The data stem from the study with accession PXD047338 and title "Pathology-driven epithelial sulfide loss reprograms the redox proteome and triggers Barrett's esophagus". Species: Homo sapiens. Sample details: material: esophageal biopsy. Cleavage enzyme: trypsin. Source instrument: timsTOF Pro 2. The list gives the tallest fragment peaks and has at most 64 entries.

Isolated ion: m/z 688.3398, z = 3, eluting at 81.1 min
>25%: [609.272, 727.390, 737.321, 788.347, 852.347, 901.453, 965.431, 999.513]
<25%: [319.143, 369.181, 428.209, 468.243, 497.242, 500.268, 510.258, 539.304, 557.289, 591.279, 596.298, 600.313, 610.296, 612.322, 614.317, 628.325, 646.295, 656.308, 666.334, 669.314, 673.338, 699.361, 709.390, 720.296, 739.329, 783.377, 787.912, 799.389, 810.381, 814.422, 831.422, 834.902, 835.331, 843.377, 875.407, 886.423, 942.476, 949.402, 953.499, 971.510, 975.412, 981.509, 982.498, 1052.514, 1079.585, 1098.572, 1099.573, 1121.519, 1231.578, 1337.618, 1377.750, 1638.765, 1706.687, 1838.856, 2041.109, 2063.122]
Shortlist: {"LSLQDAVSQGVIDQDM[Oxidation]ATR": 0.99}
Molecular formula: C84H143N25O33S | Share of listed intensity explained: 56% | Bonds covered: 11 of 18 | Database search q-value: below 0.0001 | Protein match: Desmoplakin (DSP, P15924) | Location: 2669-2687 | Taxon: Homo sapiens | Measured neutral mass: 2061.998 Da | Residues whose order the peaks leave open: L1-L3, Q4-D5, D15-R19
Peak annotations:
852.347 y7
965.431 y8
999.513 b10
727.390 b7
788.347 y7-CH4SO
737.321 y6
609.272 y5
1231.578 y11-H2O
628.325 b6
557.289 b5
1121.519 y10
720.296 y6-NH3
942.476 b9
814.422 b8
1098.572 b11
709.390 b7-H2O
875.407 y16 2+
971.510 a10
835.331 y7-NH3
981.509 b10-H2O
428.209 LQDA internal